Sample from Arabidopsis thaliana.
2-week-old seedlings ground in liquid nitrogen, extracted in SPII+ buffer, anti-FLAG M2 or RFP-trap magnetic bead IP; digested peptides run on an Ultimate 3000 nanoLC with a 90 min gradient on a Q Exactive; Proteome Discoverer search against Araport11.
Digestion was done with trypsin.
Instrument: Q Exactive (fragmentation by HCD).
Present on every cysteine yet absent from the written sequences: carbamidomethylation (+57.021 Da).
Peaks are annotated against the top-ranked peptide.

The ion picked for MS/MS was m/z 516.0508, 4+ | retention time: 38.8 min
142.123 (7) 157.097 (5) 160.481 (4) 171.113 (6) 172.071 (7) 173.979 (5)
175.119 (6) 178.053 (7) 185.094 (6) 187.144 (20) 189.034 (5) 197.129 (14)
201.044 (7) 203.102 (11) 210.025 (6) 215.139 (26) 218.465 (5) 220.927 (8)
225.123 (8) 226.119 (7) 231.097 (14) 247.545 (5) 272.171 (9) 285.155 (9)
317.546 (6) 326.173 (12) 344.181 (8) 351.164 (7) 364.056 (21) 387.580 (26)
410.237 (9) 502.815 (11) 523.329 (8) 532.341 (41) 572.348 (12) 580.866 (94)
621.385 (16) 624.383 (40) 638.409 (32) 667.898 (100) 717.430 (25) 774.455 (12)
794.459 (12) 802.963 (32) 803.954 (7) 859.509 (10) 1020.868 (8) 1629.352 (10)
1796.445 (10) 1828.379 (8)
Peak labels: 667.898 -> y12(2+) | 580.866 -> y10(2+) | 532.341 -> y9(2+) | 624.383 -> y11(2+) | 802.963 -> y15(2+) | 638.409 -> y5 | 215.139 -> b2 | 387.580 -> y10(3+) | 717.430 -> y13(2+) | 187.144 -> a2 | 621.385 -> y5-NH3 | 231.097 -> internal TE | 197.129 -> b2-H2O | 774.455 -> y14(2+) | 572.348 -> y10-NH3(2+) | 794.459 -> y15-NH3(2+) | 326.173 -> b3-H2O | 203.102 -> internal TE-CO | 859.509 -> y16(2+) | 410.237 -> internal PPSK | 272.171 -> y2 | 285.155 -> internal LGN | 344.181 -> b3 | 172.071 -> internal GN | 175.119 -> y1 | 171.113 -> internal LG | 185.094 -> internal SP | 157.097 -> internal SP-CO
Top hit: ITELGNVSSPPSKIPLRPR - 0.99
Modified residues: none; Explained intensity: 78%; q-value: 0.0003; Neutral mass: 2060.174 Da